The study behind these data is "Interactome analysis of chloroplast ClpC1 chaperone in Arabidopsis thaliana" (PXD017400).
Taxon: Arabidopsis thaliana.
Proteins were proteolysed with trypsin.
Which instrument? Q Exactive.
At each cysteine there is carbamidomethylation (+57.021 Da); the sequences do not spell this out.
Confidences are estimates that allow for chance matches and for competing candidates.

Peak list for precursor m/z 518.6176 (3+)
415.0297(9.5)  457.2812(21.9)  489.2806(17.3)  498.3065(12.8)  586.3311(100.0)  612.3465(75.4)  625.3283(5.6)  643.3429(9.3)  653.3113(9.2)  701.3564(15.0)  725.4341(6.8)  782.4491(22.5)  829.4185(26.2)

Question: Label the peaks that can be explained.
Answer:
y4: 489.2806
y5 +P: 586.3311
y6 +D: 701.3564
y8 +GA: 829.4185
b4: 498.3065
b5 +N: 612.3465
b6 +L: 725.4341
b7 +G: 782.4491

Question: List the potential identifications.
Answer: RVLENLGADPSNIR
Match confidence: very high, 99%
Other possibilities: nothing close

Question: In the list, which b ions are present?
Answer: b4, b5, b6 and b7.